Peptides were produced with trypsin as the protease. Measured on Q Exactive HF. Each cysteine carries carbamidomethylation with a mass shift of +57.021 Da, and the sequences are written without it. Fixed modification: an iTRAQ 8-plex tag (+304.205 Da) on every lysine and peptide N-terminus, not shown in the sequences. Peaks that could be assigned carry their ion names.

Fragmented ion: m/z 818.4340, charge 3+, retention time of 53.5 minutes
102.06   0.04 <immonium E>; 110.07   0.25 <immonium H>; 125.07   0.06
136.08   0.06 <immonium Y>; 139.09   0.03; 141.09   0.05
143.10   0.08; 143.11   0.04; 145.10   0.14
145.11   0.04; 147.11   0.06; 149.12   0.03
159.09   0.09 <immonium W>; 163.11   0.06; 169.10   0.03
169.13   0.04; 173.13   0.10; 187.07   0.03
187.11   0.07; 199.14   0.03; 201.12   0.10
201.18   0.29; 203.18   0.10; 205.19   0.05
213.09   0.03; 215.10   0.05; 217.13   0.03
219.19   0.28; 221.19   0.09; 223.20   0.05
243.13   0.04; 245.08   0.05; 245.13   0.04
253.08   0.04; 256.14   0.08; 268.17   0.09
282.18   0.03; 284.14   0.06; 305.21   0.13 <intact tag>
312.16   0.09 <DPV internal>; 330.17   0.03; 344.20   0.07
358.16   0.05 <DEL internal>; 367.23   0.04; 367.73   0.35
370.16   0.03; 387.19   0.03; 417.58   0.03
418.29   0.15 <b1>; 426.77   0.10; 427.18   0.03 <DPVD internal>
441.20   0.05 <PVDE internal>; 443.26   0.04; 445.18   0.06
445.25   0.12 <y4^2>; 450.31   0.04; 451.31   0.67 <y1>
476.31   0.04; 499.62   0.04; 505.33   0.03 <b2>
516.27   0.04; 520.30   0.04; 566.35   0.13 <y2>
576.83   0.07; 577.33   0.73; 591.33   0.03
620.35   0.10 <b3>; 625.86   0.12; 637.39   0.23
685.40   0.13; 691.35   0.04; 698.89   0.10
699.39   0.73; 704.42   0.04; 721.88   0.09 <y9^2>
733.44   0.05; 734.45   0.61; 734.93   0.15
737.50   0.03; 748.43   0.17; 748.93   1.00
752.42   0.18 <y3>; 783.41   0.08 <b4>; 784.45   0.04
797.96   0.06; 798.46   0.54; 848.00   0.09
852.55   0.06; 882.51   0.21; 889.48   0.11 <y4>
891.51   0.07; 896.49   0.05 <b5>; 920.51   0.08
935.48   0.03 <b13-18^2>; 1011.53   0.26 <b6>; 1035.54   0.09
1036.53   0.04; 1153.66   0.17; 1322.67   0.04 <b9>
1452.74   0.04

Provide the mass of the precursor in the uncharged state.
The calculation (m/z − 1.00728) × 3 returns 2452.280 Da.

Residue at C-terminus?
Lysine, written K.

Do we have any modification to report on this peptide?
Affirmative: deamidation on N3.

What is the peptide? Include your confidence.
LSN(+0.98)YLDPVDELHWDK
Estimated confidence: very strong

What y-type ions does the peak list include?
y1, y2, y3, y4 and y9.

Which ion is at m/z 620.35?
m/z 620.35 is b3: the first 3 residues (LSN), charge 1+.

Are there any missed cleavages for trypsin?
No site was missed.

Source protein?
Hemocyanin (C7M84_018729, A0A3R7PEN2), residues 253 to 267.